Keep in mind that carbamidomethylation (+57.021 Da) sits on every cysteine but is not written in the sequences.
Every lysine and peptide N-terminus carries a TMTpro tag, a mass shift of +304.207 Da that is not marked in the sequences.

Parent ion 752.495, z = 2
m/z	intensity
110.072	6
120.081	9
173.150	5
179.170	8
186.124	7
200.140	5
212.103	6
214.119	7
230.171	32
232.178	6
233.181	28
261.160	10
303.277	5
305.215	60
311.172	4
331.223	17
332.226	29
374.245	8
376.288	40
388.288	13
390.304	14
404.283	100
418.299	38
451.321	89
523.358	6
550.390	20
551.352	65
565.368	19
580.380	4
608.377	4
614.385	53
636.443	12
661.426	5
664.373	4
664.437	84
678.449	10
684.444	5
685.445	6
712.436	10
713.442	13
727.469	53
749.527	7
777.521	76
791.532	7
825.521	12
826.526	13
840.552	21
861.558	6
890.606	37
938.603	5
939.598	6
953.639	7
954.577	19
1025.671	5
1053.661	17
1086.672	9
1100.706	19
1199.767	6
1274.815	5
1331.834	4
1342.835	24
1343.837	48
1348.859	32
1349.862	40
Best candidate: VFLILYK
Assignment confidence: 99%
Could also be: none
Modified residues: only the fixed ones; Formula: C63[13C]14H124N10[15N]4O15; Calculated monoisotopic mass: 1502.9722 Da; Intensity explained: 58%; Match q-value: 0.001; Organism: Homo sapiens; Order taken from the database: none
Labelled peaks:
110.072	6	unknown
120.081	9	imm(F)
173.150	5	unknown
179.170	8	unknown
186.124	7	unknown
200.140	5	unknown
212.103	6	unknown
214.119	7	unknown
230.171	32	unknown
232.178	6	unknown
233.181	28	unknown
261.160	10	internal FL
303.277	5	unknown
305.215	60	tag ion
311.172	4	unknown
331.223	17	unknown
332.226	29	unknown
374.245	8	internal FLI
376.288	40	a1
388.288	13	unknown
390.304	14	unknown
404.283	100	b1
418.299	38	unknown
451.321	89	y1
523.358	6	a2
550.390	20	unknown
551.352	65	b2
565.368	19	unknown
580.380	4	unknown
608.377	4	unknown
614.385	53	y2
636.443	12	a3
661.426	5	unknown
664.373	4	unknown
664.437	84	b3
678.449	10	unknown
684.444	5	unknown
685.445	6	unknown
712.436	10	unknown
713.442	13	unknown
727.469	53	y3
749.527	7	a4
777.521	76	b4
791.532	7	unknown
825.521	12	unknown
826.526	13	unknown
840.552	21	y4
861.558	6	unknown
890.606	37	b5
938.603	5	unknown
939.598	6	unknown
953.639	7	y5
954.577	19	unknown
1025.671	5	a6
1053.661	17	b6
1086.672	9	unknown
1100.706	19	y6
1199.767	6	unknown
1274.815	5	unknown
1331.834	4	unknown
1342.835	24	unknown
1343.837	48	unknown
1348.859	32	unknown
1349.862	40	unknown

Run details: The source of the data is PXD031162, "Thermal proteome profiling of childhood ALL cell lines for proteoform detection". The sample was obtained from Homo sapiens. Thermal proteome profiling of 20 childhood B cell precursor acute lymphoblastic leukemia cell lines was used to detect functional proteoform groups from peptide melting curves and to link proteoform thermal stability to drug sensitivity. Each TMTpro 16-plex set combines eight heating temperatures (41–63 °C) of two cell lines and was deeply fractionated by HiRIEF before LC-MS/MS. Experimental condition: material: cells; health: childhood B cell precursor acute lymphoblastic leukemia; extract: soluble protein after heat treatment; fraction: 56. Cleavage enzyme: trypsin. Precursors were fragmented using HCD; instrument: Q Exactive HF.